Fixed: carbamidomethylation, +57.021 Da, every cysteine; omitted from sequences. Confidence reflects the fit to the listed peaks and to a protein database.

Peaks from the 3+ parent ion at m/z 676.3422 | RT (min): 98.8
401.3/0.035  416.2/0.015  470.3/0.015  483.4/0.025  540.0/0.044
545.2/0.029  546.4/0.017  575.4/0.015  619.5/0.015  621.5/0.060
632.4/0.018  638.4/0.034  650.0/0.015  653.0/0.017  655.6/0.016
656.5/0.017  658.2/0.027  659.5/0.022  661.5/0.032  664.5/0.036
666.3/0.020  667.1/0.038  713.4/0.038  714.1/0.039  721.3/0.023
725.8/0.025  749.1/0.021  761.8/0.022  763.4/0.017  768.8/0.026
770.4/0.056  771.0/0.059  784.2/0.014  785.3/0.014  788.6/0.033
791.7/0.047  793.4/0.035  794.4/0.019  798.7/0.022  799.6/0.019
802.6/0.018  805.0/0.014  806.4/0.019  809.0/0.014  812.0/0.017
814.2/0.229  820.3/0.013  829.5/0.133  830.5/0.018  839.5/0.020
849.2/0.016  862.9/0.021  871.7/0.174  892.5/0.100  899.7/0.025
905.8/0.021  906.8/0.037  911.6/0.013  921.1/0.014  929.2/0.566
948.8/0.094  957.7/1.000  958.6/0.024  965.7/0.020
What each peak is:
y5: 545.2
y8 +YEK: 965.7
y9++ +L: 540.0
y10++ +Y: 621.5
y12++ +AL: 713.4
y14++ +SN: 814.2
y15++ +D: 871.7
y16++ +D: 929.2
y17++ +G: 957.7
b4: 401.3
y17-H2O++ or y17-NH3++: 948.8
First choice: IGDDSNALYLYEKELGAR 99%
Mods: none | Theoretical neutral mass: 2026.0007 Da | Mass error: +2.0 ppm | Intensity explained: 62% | Bonds covered: 9 of 17 | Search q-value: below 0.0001 | Measured neutral mass: 2026.005 Da

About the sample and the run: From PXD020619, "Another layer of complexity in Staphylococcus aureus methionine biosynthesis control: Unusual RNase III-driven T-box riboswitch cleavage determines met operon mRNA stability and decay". The sample comes from Staphylococcus aureus subsp. aureus str. Newman. Sample conditions: strain: Newman; material: cells; medium: chemically defined medium without methionine; treatment: methionine addition after methionine deprivation; dose: 10 mM methionine; time: 240 min after methionine addition; method: Orbitrap Elite, label-free. The digesting enzyme was trypsin. How were the ions fragmented? By CID. MS2 resolution: low (0.5 m/z tolerance).